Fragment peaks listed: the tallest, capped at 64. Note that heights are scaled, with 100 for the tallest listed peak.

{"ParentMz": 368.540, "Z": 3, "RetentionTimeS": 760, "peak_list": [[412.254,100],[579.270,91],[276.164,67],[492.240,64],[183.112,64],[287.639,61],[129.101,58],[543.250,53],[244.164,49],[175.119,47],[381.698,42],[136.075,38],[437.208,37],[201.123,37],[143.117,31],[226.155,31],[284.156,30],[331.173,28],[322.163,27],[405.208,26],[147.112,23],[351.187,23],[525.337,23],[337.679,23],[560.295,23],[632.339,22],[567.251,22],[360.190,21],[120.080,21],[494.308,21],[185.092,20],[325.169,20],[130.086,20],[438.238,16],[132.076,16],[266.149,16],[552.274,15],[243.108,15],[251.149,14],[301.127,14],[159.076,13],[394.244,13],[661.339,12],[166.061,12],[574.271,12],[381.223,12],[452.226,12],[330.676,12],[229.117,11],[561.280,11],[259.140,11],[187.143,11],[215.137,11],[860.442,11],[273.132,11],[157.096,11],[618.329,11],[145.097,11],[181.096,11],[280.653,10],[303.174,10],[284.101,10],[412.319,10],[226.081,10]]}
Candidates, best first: {"KPSVLSSETR": "almost certain, 99%"}
Elemental formula: C46H82N14O17
Matched intensity: 32%
Bonds covered: 8 of 9
Taxon: Caenorhabditis elegans
Measured neutral mass: 1102.598 Da
Stretches of unproven order: K1-P2
Fragment annotation: 412.254 [b4], 579.270 [y5], 276.164 [y2], 492.240 [y4], 175.119 [y1], 226.155 [b2], 405.208 [y3], 525.337 [b5], 337.679 [y6-H2O++], 394.244 [b4-H2O], 259.140 [y2-NH3], 860.442 [y8-H2O], 157.096 [b3++]

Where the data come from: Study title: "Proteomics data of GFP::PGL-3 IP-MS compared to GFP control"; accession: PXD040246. Origin (species): Caenorhabditis elegans. Sample details: material: embryos; treatment: heat stress (26 °C); extract: GFP-Trap immunoprecipitation. Enzymatic digestion was performed using trypsin. For these measurements the instrument was Orbitrap Exploris 480 and fragmentation was done by HCD.